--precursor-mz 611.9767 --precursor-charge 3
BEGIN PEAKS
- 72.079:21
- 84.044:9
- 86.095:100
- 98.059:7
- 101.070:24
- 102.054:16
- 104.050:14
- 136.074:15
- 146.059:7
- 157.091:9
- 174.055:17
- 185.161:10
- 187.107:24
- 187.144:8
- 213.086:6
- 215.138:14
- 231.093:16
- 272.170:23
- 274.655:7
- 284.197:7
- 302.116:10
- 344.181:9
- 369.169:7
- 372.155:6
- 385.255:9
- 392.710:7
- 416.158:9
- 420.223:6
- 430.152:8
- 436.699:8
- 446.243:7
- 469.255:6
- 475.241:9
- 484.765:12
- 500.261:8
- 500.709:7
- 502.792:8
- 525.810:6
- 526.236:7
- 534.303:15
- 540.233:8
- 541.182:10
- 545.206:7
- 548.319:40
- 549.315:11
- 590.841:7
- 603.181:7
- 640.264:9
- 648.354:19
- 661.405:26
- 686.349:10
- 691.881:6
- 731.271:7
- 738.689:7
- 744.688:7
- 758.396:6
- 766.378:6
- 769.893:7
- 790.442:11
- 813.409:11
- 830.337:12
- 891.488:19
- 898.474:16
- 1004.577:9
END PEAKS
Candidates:
1. [Acetyl]-MQNEEGVITELYIPR | very strong
PTMs: acetylation on the N-terminus
Monoisotopic mass: 1832.8979 Da
Error: +5.7 ppm
Explained intensity: 58%
Bonds covered: 12 of 14
Protein: 40S ribosomal protein S21 (L484_023537, W9R6P8)
Protein positions: 1-15
Observed mass: 1832.908 Da
Order not fixed by the main ion series: E5-G6, P14-R15
Peak assignments:
* 86.095 = Imm-L/I
* 548.319 = y4+
* 661.405 = y5+
* 101.070 = Imm-Q
* 272.170 = y2+
* 72.079 = Imm-V
* 891.488 = y7+
* 174.055 = b1+
* 102.054 = Imm-E
* 136.074 = Imm-Y
* 215.138 = int. IT
* 104.050 = Imm-M
* 830.337 = b7+
* 790.442 = y6+
* 302.116 = b2+
* 385.255 = y3+
* 84.044 = Imm-E-H2O
* 344.181 = int. ITE
* 1004.577 = y8+
* 416.158 = b3+
* 187.144 = int. IT-CO
* 502.792 = y8++
* 430.152 = int. NEEG
* 446.243 = y7++
* 731.271 = b6+
* 545.206 = b4+
* 758.396 = y13-NH3++

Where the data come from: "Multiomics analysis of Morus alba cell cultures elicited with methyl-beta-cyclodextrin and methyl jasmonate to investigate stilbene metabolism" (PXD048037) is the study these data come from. Sample organism: Morus alba. The protease here was trypsin. The fragmentation method was CID, and the measurements were made on 6550 iFunnel Q-TOF LC/MS.